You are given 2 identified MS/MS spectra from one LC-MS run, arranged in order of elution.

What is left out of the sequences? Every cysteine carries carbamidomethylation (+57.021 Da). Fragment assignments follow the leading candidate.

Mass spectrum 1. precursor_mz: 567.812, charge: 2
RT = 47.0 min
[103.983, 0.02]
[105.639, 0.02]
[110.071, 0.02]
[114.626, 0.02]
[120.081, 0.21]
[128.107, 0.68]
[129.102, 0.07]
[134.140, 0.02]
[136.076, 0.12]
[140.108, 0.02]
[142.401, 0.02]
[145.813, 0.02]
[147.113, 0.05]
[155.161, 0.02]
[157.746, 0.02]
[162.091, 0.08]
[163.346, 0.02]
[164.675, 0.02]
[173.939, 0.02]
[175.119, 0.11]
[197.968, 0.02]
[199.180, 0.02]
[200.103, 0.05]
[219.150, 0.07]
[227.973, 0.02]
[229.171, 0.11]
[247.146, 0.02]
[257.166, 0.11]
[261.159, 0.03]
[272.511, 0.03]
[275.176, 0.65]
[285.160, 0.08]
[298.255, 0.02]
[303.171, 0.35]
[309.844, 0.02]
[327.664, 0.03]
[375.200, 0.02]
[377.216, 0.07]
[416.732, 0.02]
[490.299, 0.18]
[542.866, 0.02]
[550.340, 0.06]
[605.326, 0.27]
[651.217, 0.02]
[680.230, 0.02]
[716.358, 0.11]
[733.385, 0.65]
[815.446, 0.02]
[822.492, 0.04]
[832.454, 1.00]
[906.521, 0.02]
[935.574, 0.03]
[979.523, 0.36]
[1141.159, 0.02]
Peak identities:
m/z 832.454: y7
m/z 128.107: a1
m/z 275.176: a2
m/z 733.385: y6
m/z 979.523: y8
m/z 303.171: b2
m/z 605.326: y5
m/z 120.081: imm F
m/z 490.299: y4
m/z 716.358: y6-NH3
m/z 175.119: y1
m/z 285.160: b2-H2O
m/z 377.216: y3
m/z 219.150: int FV-CO
m/z 375.200: int FVQ
m/z 416.732: y7^2
m/z 247.146: int FV
Putative peptide: [Acetyl]-LFVQDLTTR
Posterior probability: 99%
Matched intensity: 79%; Source protein: Kinesin heavy chain isoform 5C (KIF5C, O60282); Protein positions: 804-812; Precursor neutral mass: 1133.609 Da; Order not fixed by the main ion series: none

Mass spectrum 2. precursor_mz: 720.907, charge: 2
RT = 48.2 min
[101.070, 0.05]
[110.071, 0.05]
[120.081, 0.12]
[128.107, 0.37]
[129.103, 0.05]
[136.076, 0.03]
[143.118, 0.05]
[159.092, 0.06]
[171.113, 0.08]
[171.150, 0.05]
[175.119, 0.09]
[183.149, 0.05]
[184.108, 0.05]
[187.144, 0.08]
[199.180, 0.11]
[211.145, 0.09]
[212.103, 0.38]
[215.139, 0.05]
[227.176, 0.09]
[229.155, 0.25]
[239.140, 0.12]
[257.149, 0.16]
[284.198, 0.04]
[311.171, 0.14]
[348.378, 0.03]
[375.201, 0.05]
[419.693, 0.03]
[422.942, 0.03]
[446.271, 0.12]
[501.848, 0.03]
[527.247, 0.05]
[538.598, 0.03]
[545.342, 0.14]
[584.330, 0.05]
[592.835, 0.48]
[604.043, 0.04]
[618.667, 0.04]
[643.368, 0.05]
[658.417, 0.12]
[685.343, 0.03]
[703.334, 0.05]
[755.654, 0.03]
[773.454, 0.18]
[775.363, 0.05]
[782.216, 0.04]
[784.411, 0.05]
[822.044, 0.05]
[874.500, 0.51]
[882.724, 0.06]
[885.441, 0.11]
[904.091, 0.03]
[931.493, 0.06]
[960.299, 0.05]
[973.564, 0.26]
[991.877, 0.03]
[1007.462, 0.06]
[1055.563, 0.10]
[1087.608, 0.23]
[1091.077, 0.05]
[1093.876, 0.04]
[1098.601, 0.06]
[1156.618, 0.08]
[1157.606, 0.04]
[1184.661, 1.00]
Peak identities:
m/z 1184.661: y11
m/z 874.500: y8
m/z 592.835: y11^2
m/z 212.103: int PN
m/z 128.107: a1
m/z 973.564: y9
m/z 229.155: a2
m/z 1087.608: y10
m/z 773.454: y7
m/z 257.149: b2
m/z 545.342: y5
m/z 311.171: int PNV
m/z 658.417: y6
m/z 446.271: y4
m/z 239.140: b2-H2O
m/z 175.119: y1
m/z 184.108: int PN-CO
m/z 527.247: int PNVTD
Putative peptide: [Acetyl]-LTPNVTDIVSIAR
Posterior probability: 99%
Matched intensity: 65%; Source protein: Dihydropyrimidine dehydrogenase [NADP(+)] (DPYD, Q12882); Protein positions: 710-722; Precursor neutral mass: 1439.799 Da; Order not fixed by the main ion series: L1-T2, S10-A12

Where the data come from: The sample was prepared from Homo sapiens. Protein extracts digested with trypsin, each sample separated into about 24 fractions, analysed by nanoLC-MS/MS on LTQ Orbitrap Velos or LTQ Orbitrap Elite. Digestion of the proteins employed trypsin. Fragmentation was done with HCD.